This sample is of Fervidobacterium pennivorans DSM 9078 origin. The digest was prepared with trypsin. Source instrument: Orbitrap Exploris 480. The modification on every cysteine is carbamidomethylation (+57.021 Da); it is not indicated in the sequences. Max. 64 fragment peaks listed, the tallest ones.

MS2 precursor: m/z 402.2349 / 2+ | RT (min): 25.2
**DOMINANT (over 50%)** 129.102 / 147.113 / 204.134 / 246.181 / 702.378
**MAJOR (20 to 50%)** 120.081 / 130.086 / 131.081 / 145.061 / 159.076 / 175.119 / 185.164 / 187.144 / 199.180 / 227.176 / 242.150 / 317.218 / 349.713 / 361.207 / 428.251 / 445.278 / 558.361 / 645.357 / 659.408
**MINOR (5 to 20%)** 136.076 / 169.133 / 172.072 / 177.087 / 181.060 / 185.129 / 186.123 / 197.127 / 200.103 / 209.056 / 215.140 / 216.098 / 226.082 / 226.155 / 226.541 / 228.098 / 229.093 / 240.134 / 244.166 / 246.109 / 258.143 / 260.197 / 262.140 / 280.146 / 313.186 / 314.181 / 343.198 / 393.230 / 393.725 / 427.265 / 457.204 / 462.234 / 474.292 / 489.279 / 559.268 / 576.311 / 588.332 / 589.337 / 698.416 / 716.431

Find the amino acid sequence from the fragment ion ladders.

Precursor m/z 402.2349, charge 2+, neutral mass 802.455 Da.

y series read C-terminus first; origin at water plus a proton (19.018):
y1 147.113: +128.095 = K
y2 204.134: +57.021 = G
y3 317.218: +113.084 = L/I
y4 445.278: +128.060 = Q
y5 558.361: +113.083 = L/I
y6 659.408: +101.047 = T
y7 716.431: +57.023 = G
MH+ exceeds the last y ion by 87.03, corresponding to S

b series, read from the N-terminus, beginning at a proton (1.007):
b2 145.061: +144.054 = a mass that would fit G + S
b3 246.109: +101.048 = T

The sequence assigned to this spectrum is SGTLQLGK, and its computed mass is 802.455 Da. The mass differences alone cannot distinguish L from I.

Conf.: 99%
Peak assignments: y1 +K at 147.113, y2 +G at 204.134, y3 +L at 317.218, y4 +Q at 445.278, y5 +L at 558.361, y6 +T at 659.408, y7 +G at 716.431, b2 +SG at 145.061, b3 +T at 246.109, y1-H2O at 129.102, y1-NH3 at 130.086, y2-H2O at 186.123, y4-H2O at 427.265, y4-NH3 at 428.251, y7-H2O at 698.416, y7-H2O++ at 349.713, b3-H2O at 228.098, precursor-H2O++ at 393.230, precursor-NH3++ at 393.725, internal-TLQ at 343.198